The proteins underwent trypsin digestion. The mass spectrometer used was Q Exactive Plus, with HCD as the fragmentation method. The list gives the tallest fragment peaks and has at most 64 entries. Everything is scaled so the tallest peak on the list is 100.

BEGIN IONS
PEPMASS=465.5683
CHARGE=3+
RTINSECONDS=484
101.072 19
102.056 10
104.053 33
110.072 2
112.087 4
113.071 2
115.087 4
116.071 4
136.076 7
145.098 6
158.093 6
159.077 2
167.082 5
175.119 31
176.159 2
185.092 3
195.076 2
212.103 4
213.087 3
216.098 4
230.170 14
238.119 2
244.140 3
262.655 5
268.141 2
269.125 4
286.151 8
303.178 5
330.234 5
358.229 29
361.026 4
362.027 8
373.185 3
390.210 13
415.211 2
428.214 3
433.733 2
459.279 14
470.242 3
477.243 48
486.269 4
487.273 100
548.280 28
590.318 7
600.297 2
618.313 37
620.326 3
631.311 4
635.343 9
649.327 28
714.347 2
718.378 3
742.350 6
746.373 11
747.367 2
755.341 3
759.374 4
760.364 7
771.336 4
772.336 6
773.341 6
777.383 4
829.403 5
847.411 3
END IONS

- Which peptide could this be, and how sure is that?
  #1 (+229.16)-QEMQTASSQR, secure

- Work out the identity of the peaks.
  {"101.072": "imm(Q)", "102.056": "imm(E)", "104.053": "imm(M)", "112.087": "imm(R-NH3)", "158.093": "y1-NH3", "159.077": "int(AS)", "175.119": "y1", "216.098": "int(SQ)", "230.170": "intact tag", "286.151": "y2-NH3", "303.178": "y2", "330.234": "a1", "358.229": "b1", "373.185": "y3-NH3", "390.210": "y3", "459.279": "a2", "470.242": "b2-NH3", "477.243": "y4", "487.273": "b2", "548.280": "y5", "590.318": "a3", "600.297": "b3-H2O", "618.313": "b3", "631.311": "y6-H2O", "649.327": "y6", "718.378": "a4", "746.373": "b4", "759.374": "y7-H2O", "760.364": "y7-NH3", "777.383": "y7", "829.403": "b5-H2O"}

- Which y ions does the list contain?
  y1, y2, y3, y4, y5, y6 and y7.

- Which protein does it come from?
  Heteroous nuclear ribonucleoprotein A3 (HNRNPA3, A0A1D5PXH1), residues 211 to 220.

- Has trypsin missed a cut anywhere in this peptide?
  Zero missed sites.